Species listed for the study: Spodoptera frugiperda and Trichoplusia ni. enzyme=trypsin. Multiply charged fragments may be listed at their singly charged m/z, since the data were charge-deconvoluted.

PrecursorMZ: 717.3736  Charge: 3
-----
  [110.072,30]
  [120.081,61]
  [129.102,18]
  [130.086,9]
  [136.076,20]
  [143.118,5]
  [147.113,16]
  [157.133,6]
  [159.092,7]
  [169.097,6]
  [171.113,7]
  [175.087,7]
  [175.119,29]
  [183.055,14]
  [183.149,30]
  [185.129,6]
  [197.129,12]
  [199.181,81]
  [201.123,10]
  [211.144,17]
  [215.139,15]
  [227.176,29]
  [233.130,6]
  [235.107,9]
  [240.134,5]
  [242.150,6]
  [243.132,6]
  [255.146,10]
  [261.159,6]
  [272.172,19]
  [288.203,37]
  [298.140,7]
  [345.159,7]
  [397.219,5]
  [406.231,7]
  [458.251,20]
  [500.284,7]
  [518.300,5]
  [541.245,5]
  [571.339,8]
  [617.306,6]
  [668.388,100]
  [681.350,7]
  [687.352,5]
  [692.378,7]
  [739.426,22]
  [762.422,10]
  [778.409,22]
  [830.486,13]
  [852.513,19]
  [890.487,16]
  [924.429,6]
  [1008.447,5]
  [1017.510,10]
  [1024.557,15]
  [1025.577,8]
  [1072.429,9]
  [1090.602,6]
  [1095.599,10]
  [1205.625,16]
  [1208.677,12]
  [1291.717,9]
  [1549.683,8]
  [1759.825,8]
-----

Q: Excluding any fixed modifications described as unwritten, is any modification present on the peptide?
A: Yes. Mods: oxidation on M8.

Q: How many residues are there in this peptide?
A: A total of 19 residues.

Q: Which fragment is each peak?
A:
| m/z | ion |
|---|---|
| 175.119 | y1+ |
| 272.172 | y2+ |
| 458.251 | y3+ |
| 571.339 | y4+ |
| 668.388 | y5+ |
| 739.426 | y6+ |
| 852.513 | y7+ |
| 1024.557 | y9+ |
| 1095.599 | y10+ |
| 1208.677 | y11+ |
| 227.176 | b2+ |
| 255.146 | y2-NH3+ |
| 1291.717 | y12-CH4SO+ |
| 924.429 | b8-H2O+ |
| 199.181 | a2+ |
| 157.133 | internal LA-CO |
| 169.097 | internal AP |
| 183.149 | internal PL-CO |
| 185.129 | internal LA |
| 197.129 | internal LT-H2O |
| 211.144 | internal PL |
| 215.139 | internal LT |
| 242.150 | internal LAG |
| 110.072 | immonium H |
| 159.092 | immonium W |

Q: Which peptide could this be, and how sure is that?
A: LLTDSQHM(+15.99)LAGDLAPLWPR
Posterior probability: 99%
Could also be: none close

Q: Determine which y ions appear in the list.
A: y1, y2, y3, y4, y5, y6, y7, y9, y10 and y11.

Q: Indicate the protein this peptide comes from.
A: Exportin-2 (LOC118277549, A0A9R0EWW2, Spodoptera frugiperda), residues 853 to 871 (other genes whose proteins hold it: 1).

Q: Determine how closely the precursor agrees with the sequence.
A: Theoretical m/z 717.3736; mass error 0.0 ppm.

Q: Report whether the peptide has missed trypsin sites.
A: Missed sites: 0.